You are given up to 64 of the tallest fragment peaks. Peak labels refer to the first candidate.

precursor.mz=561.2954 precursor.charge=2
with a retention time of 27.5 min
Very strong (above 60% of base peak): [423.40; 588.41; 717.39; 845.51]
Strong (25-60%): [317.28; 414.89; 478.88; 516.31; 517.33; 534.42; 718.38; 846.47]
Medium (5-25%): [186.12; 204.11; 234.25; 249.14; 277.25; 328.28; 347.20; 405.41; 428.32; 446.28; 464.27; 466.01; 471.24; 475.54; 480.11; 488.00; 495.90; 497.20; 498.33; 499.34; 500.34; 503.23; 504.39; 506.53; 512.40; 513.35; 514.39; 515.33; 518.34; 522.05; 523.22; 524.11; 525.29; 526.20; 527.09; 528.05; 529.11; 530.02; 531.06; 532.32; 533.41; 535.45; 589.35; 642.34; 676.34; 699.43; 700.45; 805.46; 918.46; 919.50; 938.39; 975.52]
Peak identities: y2 204.11 | y3 317.28 | y4 446.28 | y5 517.33 | y6 588.41 | y7 717.39 | y8 845.51 | y8 2+ 423.40 | y9 2+ 488.00 | b2 277.25 | b3 405.41 | b4 534.42 | b6 676.34 | b7 805.46 | b8 918.46 | b9 975.52 | y2-H2O 186.12 | y4-H2O 428.32 | y7-H2O 699.43 | b4-H2O 516.31 | a2 249.14 | y5 iso1 518.34 | b4 iso1 535.45 | y6 iso1 589.35 | y7 iso1 718.38 | y8 iso1 846.47 | b8 iso1 919.50
Proposed peptide: FEKEAAEIGK
Match confidence: 0.99
Modifications: none
Molecular formula: C50H80N12O17
Mass error: -0.2 ppm
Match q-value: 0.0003
Protein's organism: Trypanosoma cruzi
Measured neutral mass: 1120.576 Da
Stretches of unproven order: none

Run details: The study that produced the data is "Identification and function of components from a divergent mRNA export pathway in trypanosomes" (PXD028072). Species: Trypanosoma cruzi Dm28c. The sample: strain: Dm28c; treatment: pull-down bait TcSub2. Proteolytic enzyme: trypsin. Tandem mass spectra were obtained on LTQ Orbitrap XL ETD. Expect fragment mass errors of up to 0.5 m/z.